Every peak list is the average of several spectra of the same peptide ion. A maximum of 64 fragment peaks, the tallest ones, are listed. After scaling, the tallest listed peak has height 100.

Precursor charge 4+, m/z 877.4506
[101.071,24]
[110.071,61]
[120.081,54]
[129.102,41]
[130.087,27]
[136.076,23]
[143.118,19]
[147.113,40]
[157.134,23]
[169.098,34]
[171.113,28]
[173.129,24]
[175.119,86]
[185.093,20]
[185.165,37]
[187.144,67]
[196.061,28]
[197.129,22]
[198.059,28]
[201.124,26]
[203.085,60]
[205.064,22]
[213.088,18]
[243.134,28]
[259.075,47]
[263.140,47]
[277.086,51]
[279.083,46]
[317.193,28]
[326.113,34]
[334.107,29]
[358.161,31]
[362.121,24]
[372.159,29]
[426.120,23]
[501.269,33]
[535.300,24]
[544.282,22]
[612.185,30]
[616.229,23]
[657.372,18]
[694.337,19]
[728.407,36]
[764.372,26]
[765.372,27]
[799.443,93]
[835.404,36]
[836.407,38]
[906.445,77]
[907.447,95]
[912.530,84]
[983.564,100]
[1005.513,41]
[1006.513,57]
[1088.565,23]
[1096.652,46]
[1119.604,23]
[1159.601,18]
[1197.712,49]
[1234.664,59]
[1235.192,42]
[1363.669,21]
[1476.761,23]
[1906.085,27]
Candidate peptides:
* MM[+15.9949]M[+15.9949]GEVQSLPSAGLHPALQDALTLALAARPQEK, about even
* M[+15.9949]MM[+15.9949]GEVQSLPSAGLHPALQDALTLALAARPQEK, less likely
Peak annotations (first sequence):
| m/z | ion |
|---|---|
| 147.113 | y1 |
| 501.269 | y4 |
| 657.372 | y5 |
| 728.407 | y6 |
| 799.443 | y7 |
| 912.530 | y8 |
| 983.564 | y9 |
| 1096.652 | y10 |
| 1197.712 | y11 |
| 1906.085 | y18 |
| 279.083 | b2 |
| 426.120 | b3 |
| 612.185 | b5 |
| 129.102 | y1-H2O |
| 130.087 | y1-NH3 |
| 362.121 | b3-CH4SO |
| 334.107 | internal M[+15.9949]GE |
| 101.071 | imm(Q) |
| 110.071 | imm(H) |

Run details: The sample was taken from Escherichia coli. Fragmentation technique: HCD.